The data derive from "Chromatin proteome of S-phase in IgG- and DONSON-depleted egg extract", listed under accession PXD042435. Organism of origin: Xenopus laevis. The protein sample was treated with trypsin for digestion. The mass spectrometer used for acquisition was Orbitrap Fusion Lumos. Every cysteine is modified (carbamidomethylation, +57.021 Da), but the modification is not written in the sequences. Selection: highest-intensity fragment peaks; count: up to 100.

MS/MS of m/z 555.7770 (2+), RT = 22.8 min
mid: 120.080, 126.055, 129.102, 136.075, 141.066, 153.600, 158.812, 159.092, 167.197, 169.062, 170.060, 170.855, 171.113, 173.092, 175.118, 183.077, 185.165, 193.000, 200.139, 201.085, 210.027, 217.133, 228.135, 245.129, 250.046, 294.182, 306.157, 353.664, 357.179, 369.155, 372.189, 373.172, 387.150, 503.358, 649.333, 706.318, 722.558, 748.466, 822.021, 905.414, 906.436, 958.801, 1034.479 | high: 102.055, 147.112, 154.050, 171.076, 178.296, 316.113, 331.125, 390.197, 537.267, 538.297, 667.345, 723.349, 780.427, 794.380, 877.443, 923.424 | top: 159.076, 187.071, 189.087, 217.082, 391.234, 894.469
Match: SENLEFPFK (secure)
Modified residues: none
Elemental formula: C52H75N11O16
Precursor mass error: +0.1 ppm
Matched intensity: 49%
Residues the ladder does not order: S1-E2
Peak annotations: 102.055 imm E | 120.080 imm F | 129.102 y1-18 | 147.112 y1 | 189.087 a2 | 200.139 internal-NL-28 | 217.082 b2 | 217.133 internal-FP-28 | 228.135 internal-NL | 245.129 internal-FP | 294.182 y2 | 331.125 b3 | 357.179 internal-ENL | 391.234 y3 | 538.297 y4 | 649.333 y5-18 | 667.345 y5 | 780.427 y6 | 877.443 y7-17 | 894.469 y7